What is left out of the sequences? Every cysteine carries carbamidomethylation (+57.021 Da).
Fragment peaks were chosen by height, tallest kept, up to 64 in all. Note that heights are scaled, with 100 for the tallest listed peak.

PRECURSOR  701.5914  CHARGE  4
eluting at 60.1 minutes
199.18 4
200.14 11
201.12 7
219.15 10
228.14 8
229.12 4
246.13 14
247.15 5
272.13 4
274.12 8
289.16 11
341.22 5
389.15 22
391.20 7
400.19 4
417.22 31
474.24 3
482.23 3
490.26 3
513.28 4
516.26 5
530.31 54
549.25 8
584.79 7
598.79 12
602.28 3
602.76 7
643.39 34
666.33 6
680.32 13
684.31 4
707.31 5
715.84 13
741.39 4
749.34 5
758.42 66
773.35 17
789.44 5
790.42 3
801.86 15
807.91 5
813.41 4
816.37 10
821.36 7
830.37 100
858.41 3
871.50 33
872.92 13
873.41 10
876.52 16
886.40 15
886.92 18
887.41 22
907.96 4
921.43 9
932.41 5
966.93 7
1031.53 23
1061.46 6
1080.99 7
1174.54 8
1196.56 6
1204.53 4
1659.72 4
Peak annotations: y2 +NR = 289.16 | y3 +Q = 417.22 | y4 +L = 530.31 | y5 +I = 643.39 | y6 +D = 758.42 | y7 +L = 871.50 | y8 +C = 1031.53 | b2 +FV = 247.15 | b5 +SHM = 602.28 | b6 +F = 749.34 | b7 +H = 886.40 | b9^2+ +PN = 549.25 | b10 +V = 1196.56 | b10^2+ = 598.79 | b11^2+ +Y = 680.32 | b12^2+ +A = 715.84 | b13^2+ +D = 773.35 | b14^2+ +G = 801.86 | b15^2+ +G = 830.37 | b16^2+ +I = 886.92 | b17^2+ +C = 966.93 | b19^2+ +LD = 1080.99 | y2-NH3 = 272.13 | y3-NH3 = 400.19 | y4-NH3 = 513.28 | y6-NH3 = 741.39 | b15-H2O^2+ = 821.36 | a2 = 219.15 | a7 = 858.41 | internal-LD-CO = 201.12 | internal-GGI = 228.14 | internal-LD = 229.12 | internal-IC-CO = 246.13 | internal-IC = 274.12 | internal-CLD = 389.15 | internal-PNVY = 474.24 | b16^2+ iso1 = 887.41
Suggested sequence: FVSHMFHPNVYADGGICLDILQNR - confident
Precursor error: -0.2 ppm
Cleavages seen: 18 of 23
Measured neutral mass: 2802.336 Da

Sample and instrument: The biological material was derived from Psylliodes chrysocephalus. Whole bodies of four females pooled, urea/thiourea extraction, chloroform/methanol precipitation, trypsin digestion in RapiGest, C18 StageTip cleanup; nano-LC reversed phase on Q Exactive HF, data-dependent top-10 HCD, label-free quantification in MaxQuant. The sample: material: whole body, adult females (pool of 4). Digestion was done with trypsin. Which fragmentation method? HCD.